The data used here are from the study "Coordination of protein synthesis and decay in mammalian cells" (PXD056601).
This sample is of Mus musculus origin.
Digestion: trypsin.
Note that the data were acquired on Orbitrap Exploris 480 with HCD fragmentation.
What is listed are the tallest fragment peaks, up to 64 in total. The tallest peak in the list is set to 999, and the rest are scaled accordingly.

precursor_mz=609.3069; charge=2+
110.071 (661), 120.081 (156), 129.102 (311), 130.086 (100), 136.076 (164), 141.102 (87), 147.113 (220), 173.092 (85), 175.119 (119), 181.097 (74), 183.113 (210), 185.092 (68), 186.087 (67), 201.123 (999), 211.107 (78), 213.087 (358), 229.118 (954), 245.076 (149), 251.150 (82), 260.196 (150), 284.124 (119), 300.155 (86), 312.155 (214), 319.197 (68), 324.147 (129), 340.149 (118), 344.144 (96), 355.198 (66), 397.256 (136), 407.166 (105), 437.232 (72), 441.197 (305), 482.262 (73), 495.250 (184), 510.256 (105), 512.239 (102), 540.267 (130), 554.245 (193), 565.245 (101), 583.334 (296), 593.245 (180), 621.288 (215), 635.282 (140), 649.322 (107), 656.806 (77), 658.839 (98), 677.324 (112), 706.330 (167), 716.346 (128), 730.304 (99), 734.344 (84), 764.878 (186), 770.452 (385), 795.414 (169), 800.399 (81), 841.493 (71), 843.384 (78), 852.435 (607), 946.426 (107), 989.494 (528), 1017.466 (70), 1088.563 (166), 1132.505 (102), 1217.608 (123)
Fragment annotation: y1+ = 147.113; y2+ = 260.196; y3+ = 397.256; y4+ = 583.334; y6+ = 795.414; y7+ = 852.435; y8+ = 989.494; y8++ = 495.250; y9+ = 1088.563; b2+ = 229.118; b6+ = 635.282; y1-H2O+ = 129.102; y1-NH3+ = 130.086; b2-H2O+ = 211.107; a2+ = 201.123; p+ = 1217.608; int(PD-CO) = 185.092; int(PD) = 213.087; int(HL) = 251.150; int(WH) = 324.147; int(HGPD) = 407.166; int(WHL) = 437.232; imm H = 110.071
Interpretation: EVHGPDWHLK
Conf.: very high, 99%
Modifications: none | Molecular formula: C56H80N16O15 | Precursor mass error: +0.3 ppm | Bonds covered: 8 of 9 | From protein: AHNAK nucleoprotein (Ahnak, E9Q616) | Measured neutral mass: 1216.599 Da